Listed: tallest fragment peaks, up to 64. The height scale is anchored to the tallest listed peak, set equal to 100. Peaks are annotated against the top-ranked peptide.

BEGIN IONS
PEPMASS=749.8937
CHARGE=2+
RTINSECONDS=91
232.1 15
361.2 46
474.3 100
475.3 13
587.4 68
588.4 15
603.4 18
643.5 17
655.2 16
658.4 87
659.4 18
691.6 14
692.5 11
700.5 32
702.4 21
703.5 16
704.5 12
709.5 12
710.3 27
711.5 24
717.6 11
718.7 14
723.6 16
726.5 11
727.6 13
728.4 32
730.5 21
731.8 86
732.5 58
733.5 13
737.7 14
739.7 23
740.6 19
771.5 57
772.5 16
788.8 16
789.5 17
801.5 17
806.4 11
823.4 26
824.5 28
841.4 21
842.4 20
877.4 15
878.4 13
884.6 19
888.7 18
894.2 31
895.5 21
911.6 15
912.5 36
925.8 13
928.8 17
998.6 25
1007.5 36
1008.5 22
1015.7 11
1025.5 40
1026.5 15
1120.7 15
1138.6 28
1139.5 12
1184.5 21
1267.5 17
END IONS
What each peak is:
y(2)+ +GR	232.1
y(3)+ +E	361.2
y(4)+ +L	474.3
y(5)+ +L	587.4
y(6)+ +A	658.4
y(7)+ +L	771.5
y(8)+ +L	884.6
y(9)+ +N	998.6
y(11)+ +GE	1184.5
y(12)++ +T	643.5
y(13)++ +N	700.5
b(7)+	728.4
b(8)+ +L	841.4
b(9)+ +A	912.5
b(10)+ +L	1025.5
b(11)+ +L	1138.6
b(7)-H2O+	710.3
b(8)-H2O+	823.4
b(8)-NH3+	824.5
b(10)-H2O+	1007.5
b(11)-H2O+	1120.7
y(4)+ iso1	475.3
y(5)+ iso1	588.4
y(6)+ iso1	659.4
y(7)+ iso1	772.5
b(10)+ iso1	1026.5
b(11)+ iso1	1139.5
Ranking:
1) (+42.01)-GNTGENLLALLEGR, 55%
2) another sequence or form, 45%
Observed mass: 1497.773 Da

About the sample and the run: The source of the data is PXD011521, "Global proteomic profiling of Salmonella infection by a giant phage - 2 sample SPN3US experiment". The sample was digested using trypsin. Spectra were acquired on LTQ Orbitrap Velos. MS2 resolution: low (0.5 m/z tolerance).